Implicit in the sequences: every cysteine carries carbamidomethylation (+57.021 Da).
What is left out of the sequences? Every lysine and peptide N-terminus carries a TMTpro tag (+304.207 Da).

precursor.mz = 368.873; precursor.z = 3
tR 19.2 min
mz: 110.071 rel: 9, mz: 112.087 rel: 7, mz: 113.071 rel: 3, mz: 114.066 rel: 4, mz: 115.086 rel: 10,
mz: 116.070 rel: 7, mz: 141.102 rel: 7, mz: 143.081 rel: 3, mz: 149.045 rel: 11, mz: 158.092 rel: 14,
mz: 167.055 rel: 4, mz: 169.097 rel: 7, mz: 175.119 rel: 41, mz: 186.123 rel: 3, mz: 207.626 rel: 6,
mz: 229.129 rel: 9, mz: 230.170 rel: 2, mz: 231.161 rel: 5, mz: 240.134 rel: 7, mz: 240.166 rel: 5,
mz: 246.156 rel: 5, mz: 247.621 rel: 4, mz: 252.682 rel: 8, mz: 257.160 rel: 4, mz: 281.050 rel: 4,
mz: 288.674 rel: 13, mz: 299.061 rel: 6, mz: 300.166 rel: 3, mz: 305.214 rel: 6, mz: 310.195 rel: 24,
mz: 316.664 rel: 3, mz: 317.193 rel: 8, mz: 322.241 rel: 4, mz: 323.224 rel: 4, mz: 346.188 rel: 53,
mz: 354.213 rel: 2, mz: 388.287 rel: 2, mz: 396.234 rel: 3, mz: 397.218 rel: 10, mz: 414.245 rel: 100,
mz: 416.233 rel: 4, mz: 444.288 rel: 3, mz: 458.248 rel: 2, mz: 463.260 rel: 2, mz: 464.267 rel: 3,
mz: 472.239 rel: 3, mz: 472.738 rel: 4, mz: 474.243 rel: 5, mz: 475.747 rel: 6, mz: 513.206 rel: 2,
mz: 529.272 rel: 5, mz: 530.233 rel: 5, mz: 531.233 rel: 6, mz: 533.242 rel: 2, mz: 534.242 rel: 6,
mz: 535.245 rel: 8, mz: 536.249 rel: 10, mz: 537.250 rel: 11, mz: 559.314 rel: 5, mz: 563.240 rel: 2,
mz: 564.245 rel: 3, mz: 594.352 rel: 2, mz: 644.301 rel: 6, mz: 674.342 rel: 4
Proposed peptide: RDDPAAR (high, 99%)
PTMs: only the fixed ones
Chemical formula: C39[13C]7H78N14[15N]2O15
Monoisotopic mass: 1103.6008 Da
Backbone bonds with an ion: 6 of 6
Precursor neutral mass: 1103.597 Da
Stretches of unproven order: none
Peak identities: {"y(4)": 414.245, "b(3)++": 346.188, "y(1)": 175.119, "y(1)-NH3": 158.092, "b(2)++": 288.674, "internal AA-CO": 115.086, "y(4)-NH3": 397.218, "y(2)-NH3": 229.129, "y(3)": 317.193, "internal PA": 169.097, "imm(R-NH3)": 112.087, "internal PAA": 240.134, "internal PA-CO": 141.102, "y(6)": 644.301, "tag ion": 305.214, "y(4)++": 207.626, "y(2)": 246.156, "b(1)++": 231.161, "b(2)-NH3": 559.314, "y(5)": 529.272, "b(3)-NH3": 674.342, "y(3)-NH3": 300.166, "internal AA": 143.081, "y(4)-H2O": 396.234}

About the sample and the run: organism=Homo sapiens. Enzyme used for proteolysis: trypsin. The instrument was Orbitrap Exploris 480, and the fragmentation method was HCD.